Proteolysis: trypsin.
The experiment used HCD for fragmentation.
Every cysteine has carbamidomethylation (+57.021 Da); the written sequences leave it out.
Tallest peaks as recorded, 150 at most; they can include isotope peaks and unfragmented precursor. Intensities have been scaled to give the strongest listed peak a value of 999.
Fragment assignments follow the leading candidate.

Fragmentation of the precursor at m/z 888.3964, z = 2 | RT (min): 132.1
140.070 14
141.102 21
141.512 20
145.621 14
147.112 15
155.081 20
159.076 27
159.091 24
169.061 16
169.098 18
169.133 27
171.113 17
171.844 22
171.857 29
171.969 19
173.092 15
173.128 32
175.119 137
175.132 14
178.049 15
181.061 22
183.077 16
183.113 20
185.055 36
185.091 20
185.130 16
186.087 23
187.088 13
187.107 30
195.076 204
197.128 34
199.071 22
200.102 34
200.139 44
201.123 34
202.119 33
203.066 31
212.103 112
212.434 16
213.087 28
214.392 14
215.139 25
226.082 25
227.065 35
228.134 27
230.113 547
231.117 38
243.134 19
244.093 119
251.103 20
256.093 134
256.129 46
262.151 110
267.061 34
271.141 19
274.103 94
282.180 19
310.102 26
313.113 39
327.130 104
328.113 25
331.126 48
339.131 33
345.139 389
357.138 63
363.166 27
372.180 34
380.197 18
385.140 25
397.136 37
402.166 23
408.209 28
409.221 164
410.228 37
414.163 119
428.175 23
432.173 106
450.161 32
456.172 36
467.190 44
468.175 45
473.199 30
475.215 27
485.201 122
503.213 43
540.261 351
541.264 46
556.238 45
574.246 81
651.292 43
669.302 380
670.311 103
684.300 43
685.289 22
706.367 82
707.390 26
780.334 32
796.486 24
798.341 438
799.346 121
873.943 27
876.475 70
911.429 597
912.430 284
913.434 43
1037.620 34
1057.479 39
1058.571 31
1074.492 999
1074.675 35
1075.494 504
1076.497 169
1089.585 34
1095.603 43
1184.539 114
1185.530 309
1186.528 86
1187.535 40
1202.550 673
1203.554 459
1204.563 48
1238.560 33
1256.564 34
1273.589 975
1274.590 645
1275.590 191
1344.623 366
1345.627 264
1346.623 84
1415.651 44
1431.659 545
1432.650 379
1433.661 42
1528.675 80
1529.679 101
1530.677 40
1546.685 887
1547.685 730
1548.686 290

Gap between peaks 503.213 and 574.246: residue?
gap=71.033; residue=alanine (A); residue mass=71.037

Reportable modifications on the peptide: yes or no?
No reportable modification.

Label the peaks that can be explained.
175.119 (y1), 262.151 (y2), 409.221 (y3), 540.261 (y4), 669.302 (y5), 798.341 (y6), 911.429 (y7), 1074.492 (y8), 1202.550 (y9), 1273.589 (y10), 1344.623 (y11), 1431.659 (y12), 1546.685 (y13), 230.113 (b2), 345.139 (b3), 432.173 (b4), 503.213 (b5), 574.246 (b6), 651.292 (y5-H2O), 780.334 (y6-H2O), 1184.539 (y9-H2O), 1185.530 (y9-NH3), 1256.564 (y10-NH3), 1528.675 (y13-H2O), 212.103 (b2-H2O), 213.087 (b2-NH3), 327.130 (b3-H2O), 328.113 (b3-NH3), 414.163 (b4-H2O), 485.201 (b5-H2O), 556.238 (b6-H2O), 684.300 (b7-H2O), 202.119 (a2), 475.215 (a5), 159.076 (int SA), 185.055 (int DS-H2O), 200.102 (int AQ), 203.066 (int DS), 215.139 (int LE-CO), 243.134 (int LE), 244.093 (int QD), 256.093 (int DSA-H2O), 271.141 (int AAQ), 274.103 (int DSA), 313.113 (int QDS-H2O), 331.126 (int QDS), 363.166 (int AQY), 231.117 (b2 13C), 410.228 (y3 13C), 541.264 (y4 13C), 670.311 (y5 13C), 799.346 (y6 13C), 912.430 (y7 13C), 913.434 (y7 13C2), 1075.494 (y8 13C), 1076.497 (y8 13C2), 1186.528 (y9-NH3 13C), 1187.535 (y9-NH3 13C2), 1203.554 (y9 13C), 1204.563 (y9 13C2), 1274.590 (y10 13C), 1275.590 (y10 13C2), 1345.627 (y11 13C), 1346.623 (y11 13C2), 1529.679 (y13-H2O 13C), 1530.677 (y13-H2O 13C2), 1547.685 (y13 13C), 1548.686 (y13 13C2)

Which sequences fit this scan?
{"TQDSAAQYLEEMFSR": "99%"}

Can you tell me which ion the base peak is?
What appears at m/z 1074.492 is y8, namely the last 8 residues (YLEEMFSR), charge 1+.

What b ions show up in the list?
b2, b3, b4, b5 and b6.